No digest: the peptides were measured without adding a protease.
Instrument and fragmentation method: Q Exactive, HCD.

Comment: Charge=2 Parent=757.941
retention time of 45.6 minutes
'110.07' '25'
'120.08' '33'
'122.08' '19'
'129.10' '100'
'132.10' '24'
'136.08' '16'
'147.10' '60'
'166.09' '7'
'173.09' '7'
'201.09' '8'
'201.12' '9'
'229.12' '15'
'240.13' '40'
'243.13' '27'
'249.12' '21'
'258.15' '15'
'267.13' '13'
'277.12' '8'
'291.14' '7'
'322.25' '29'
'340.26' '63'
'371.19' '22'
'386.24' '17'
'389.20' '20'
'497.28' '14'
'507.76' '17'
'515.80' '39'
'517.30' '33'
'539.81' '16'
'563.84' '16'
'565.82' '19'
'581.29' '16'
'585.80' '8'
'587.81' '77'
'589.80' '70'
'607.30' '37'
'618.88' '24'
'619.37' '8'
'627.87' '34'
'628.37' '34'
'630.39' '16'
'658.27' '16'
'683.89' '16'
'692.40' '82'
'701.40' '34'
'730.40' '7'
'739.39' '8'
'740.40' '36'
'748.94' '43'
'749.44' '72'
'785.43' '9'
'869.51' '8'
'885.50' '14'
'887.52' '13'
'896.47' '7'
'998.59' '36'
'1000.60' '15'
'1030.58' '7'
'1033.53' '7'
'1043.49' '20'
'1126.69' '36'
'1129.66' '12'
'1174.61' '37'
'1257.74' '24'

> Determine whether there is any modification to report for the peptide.
Modifications to report: none.

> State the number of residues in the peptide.
Number of residues: 12.

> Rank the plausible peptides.
KEKELEKIKQEL
Probability: 99%

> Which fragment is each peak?
132.10: y1 | 240.13: b2-H2O | 243.13: y2-H2O | 258.15: b2 | 371.19: y3-H2O | 386.24: b3 | 389.20: y3 | 497.28: b4-H2O | 517.30: y4 | 563.84: b9 2+ | 618.88: b10-H2O 2+ | 619.37: b10-NH3 2+ | 627.87: b10 2+ | 628.37: b5 | 630.39: y5 | 683.89: b11-NH3 2+ | 692.40: b11 2+ | 739.39: b6-H2O | 748.94: precursor-H2O 2+ | 749.44: precursor-NH3 2+ | 869.51: y7-H2O | 885.50: b7 | 887.52: y7 | 998.59: b8 | 1000.60: y8 | 1126.69: b9 | 1129.66: y9 | 1257.74: y10

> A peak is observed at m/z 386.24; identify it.
The ion b3 accounts for m/z 386.24: the first 3 residues (KEK), charge 1+.